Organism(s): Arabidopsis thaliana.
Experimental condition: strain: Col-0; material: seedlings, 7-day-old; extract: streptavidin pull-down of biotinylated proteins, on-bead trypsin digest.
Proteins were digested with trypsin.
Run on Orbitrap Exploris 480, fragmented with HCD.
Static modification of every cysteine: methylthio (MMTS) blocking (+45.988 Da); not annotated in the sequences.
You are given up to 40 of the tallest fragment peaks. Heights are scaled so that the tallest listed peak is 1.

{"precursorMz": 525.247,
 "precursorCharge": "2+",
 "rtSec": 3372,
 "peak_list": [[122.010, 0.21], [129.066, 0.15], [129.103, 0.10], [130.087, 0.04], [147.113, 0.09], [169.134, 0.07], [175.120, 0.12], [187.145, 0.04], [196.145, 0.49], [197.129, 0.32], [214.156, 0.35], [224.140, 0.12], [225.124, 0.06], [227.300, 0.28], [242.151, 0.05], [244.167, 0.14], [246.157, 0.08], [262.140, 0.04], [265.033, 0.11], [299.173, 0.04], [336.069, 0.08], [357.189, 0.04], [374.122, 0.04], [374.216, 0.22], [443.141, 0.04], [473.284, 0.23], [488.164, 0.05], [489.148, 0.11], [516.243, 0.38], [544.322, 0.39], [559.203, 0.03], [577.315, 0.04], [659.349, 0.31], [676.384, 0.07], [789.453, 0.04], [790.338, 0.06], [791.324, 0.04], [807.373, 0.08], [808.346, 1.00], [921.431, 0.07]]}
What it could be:
  QICDAVQAR 99%
Modifications: only the fixed ones; Formula: C41H72N14O14S2; Theoretical neutral mass: 1048.4794 Da; Cleavages seen: 8 of 8; Measured neutral mass: 1048.479 Da; Order not fixed by the main ion series: none
Peak assignments: {"175.120": "y1", "214.156": "a2", "224.140": "b2-H2O", "225.124": "b2-NH3", "242.151": "b2", "246.157": "y2", "265.033": "int CD", "299.173": "int AVQ", "336.069": "int CDA", "357.189": "y3-NH3", "374.122": "b3-NH3", "374.216": "y3", "473.284": "y4", "488.164": "b4-H2O", "489.148": "b4-NH3", "516.243": "precursor-H2O²⁺", "544.322": "y5", "559.203": "b5-H2O", "659.349": "y6", "790.338": "y7-H2O", "791.324": "y7-NH3", "808.346": "y7", "921.431": "y8"}